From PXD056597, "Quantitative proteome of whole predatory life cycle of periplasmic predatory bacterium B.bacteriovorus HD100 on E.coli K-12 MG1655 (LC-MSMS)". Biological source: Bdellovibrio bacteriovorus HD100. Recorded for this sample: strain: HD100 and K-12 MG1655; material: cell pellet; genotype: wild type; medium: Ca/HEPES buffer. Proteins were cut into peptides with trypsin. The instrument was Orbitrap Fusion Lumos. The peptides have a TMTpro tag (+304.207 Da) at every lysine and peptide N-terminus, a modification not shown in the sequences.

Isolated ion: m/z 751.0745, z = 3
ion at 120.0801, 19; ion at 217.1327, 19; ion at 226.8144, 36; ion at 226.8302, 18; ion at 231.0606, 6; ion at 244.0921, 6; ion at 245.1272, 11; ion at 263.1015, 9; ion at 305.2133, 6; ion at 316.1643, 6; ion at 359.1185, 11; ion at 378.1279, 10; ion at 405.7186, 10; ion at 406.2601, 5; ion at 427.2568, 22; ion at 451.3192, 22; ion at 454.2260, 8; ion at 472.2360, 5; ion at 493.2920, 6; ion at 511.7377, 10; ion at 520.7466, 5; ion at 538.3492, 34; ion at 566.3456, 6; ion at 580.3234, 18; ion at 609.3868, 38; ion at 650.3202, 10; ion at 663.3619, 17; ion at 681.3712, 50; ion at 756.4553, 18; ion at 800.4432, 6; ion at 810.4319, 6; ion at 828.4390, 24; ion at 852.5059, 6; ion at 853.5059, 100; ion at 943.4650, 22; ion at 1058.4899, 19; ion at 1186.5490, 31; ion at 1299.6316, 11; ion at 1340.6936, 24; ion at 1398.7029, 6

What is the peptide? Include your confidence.
  TSSTFDDQLVPFASK	secure

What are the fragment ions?
120.0801 is Imm-F, 217.1327 is internal PF-CO, 231.0606 is internal DD, 244.0921 is internal DQ, 245.1272 is internal PF, 263.1015 is internal FD, 305.2133 is whole tag, 316.1643 is internal PFA, 359.1185 is internal DDQ, 378.1279 is internal FDD, 406.2601 is b(1), 427.2568 is y(5)^2, 451.3192 is y(1), 493.2920 is b(2), 538.3492 is y(2), 580.3234 is b(3), 609.3868 is y(3), 663.3619 is b(4)-H2O, 681.3712 is b(4), 756.4553 is y(4), 800.4432 is a(5), 810.4319 is b(5)-H2O, 828.4390 is b(5), 853.5059 is y(5), 943.4650 is b(6), 1058.4899 is b(7), 1186.5490 is b(8), 1299.6316 is b(9), 1398.7029 is b(10)

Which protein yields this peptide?
Mechanosensitive ion channel protein MscS (Bd2695, Q6MJS4), residues 149 to 163.

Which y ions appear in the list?
y1, y2, y3, y4 and y5.

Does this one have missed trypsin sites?
Count: 0.